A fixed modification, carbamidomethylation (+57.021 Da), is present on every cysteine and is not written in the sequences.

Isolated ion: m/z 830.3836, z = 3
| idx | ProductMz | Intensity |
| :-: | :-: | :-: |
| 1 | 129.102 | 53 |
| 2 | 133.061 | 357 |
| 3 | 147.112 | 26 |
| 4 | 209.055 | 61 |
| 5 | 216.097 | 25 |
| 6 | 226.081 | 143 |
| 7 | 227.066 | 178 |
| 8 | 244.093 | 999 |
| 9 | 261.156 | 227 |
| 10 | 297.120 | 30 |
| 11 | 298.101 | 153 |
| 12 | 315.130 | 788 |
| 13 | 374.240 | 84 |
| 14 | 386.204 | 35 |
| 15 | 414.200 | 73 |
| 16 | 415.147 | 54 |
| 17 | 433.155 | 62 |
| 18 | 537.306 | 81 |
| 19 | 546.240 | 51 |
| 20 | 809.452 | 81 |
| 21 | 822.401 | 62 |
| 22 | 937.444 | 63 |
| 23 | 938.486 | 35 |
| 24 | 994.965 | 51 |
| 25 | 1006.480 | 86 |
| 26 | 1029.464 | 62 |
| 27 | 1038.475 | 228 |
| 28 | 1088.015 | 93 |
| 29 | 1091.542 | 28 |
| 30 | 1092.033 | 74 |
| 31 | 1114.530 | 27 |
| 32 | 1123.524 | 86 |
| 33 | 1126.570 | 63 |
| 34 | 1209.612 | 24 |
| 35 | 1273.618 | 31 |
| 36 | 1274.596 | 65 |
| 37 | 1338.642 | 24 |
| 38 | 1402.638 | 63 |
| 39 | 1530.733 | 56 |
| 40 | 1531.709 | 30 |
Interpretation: DQAVSDTELQEM[Oxidation]STEGSKYINK 99%
Formula: C102H165N27O43S
Calculated monoisotopic mass: 2488.1275 Da
Error: +0.6 ppm
Share of listed intensity explained: 85%
Bonds covered: 16 of 21
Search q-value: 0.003
From protein: Clusterin (CLU, P25473)
Residues: 23-44
Observed mass: 2488.129 Da
Cleavage: one end was not made by the enzyme
Residues the ladder does not order: D1-Q2, T7-E8, S13-T14, G16-K18
Marked peaks: y1-H2O = 129.102, y1 = 147.112, a2 = 216.097, b2-H2O = 226.081, b2-NH3 = 227.066, b2 = 244.093, y2 = 261.156, b3-H2O = 297.120, b3-NH3 = 298.101, b3 = 315.130, y3 = 374.240, a4 = 386.204, b4 = 414.200, int(SDTE) = 433.155, y4 = 537.306, y7 = 809.452, y14²⁺ = 822.401, y16²⁺ = 937.444, y8 = 938.486, y17²⁺ = 994.965, y18-CH4SO²⁺ = 1006.480, y18-H2O²⁺ = 1029.464, y18²⁺ = 1038.475, y19²⁺ = 1088.015, y20-H2O²⁺ = 1114.530, y20²⁺ = 1123.524, y10 = 1126.570, y11-CH4SO = 1209.612, y11 = 1273.618, y12 = 1402.638, y13 = 1530.733

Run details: The sample under study is from Canis lupus familiaris. Serum-free media cleared by stepwise centrifugation and 0.22 µm filtration; sEVs pelleted by ultracentrifugation (P100); TCA precipitation; DTT/iodoacetic acid; trypsin; SCX and C18 tip cleanup; EASY-nLC 1200 with Q Exactive Plus, data-dependent MS/MS. The sample: strain: MDCK; material: small extracellular vesicles (100,000 g pellet) from conditioned medium; medium: culture medium without fetal bovine serum. Digestion was done with trypsin.